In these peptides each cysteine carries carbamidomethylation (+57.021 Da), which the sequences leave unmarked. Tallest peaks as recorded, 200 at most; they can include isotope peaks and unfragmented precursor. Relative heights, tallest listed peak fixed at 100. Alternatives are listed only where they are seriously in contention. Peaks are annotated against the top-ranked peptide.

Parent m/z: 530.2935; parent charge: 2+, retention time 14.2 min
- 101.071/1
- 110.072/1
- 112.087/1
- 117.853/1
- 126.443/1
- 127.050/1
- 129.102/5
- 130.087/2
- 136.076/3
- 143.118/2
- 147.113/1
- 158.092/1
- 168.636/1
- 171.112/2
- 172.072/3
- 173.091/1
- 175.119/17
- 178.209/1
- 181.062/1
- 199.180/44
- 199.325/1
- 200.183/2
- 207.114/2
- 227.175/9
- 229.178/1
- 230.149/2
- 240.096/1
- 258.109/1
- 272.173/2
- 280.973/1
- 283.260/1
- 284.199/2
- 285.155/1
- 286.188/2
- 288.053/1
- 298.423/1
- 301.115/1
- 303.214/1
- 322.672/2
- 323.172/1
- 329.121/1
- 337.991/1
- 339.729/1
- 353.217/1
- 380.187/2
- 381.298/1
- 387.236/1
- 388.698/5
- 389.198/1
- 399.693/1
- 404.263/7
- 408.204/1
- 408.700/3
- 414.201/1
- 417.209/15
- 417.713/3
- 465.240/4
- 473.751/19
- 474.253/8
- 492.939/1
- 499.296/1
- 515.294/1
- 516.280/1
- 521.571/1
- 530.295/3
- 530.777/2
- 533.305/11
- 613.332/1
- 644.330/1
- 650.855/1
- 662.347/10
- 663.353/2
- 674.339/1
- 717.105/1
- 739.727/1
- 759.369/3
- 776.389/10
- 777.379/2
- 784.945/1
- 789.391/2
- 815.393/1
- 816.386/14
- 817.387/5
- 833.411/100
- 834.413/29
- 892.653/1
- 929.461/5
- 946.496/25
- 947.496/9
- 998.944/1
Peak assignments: 175.119 (y1), 303.214 (y2), 404.263 (y3), 533.305 (y4), 662.347 (y5), 776.389 (y6), 388.698 (y6^2), 833.411 (y7), 417.209 (y7^2), 946.496 (y8), 473.751 (y8^2), 227.175 (b2), 284.199 (b3), 158.092 (y1-NH3), 286.188 (y2-NH3), 387.236 (y3-NH3), 515.294 (y4-H2O), 516.280 (y4-NH3), 644.330 (y5-H2O), 322.672 (y5-H2O^2), 759.369 (y6-NH3), 380.187 (y6-NH3^2), 815.393 (y7-H2O), 816.386 (y7-NH3), 408.204 (y7-H2O^2), 408.700 (y7-NH3^2), 929.461 (y8-NH3), 465.240 (y8-NH3^2), 199.180 (a2), 530.295 (precursor^2), 143.118 (int(LG-CO)), 171.112 (int(LG)), 172.072 (int(GN)), 230.149 (int(TK)), 285.155 (int(LGN)), 301.115 (int(GNE)), 414.201 (int(LGNE)), 112.087 (imm R-NH3), 200.183 (a2 M+1), 323.172 (y5-H2O^2 M+1), 389.198 (y6^2 M+1), 417.713 (y7^2 M+1), 474.253 (y8^2 M+1), 663.353 (y5 M+1), 817.387 (y7-NH3 M+1), 834.413 (y7 M+1), 947.496 (y8 M+1)
What it could be:
1. ILGNEETKR, probability 99%
Modified residues: none | Chemical formula: C44H78N14O16 | Monoisotopic mass: 1058.5720 Da | Error: +0.4 ppm | Order not fixed by the main ion series: none

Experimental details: Sample details: run type: standard. Method used for fragmentation: HCD. Source: synthetic peptides.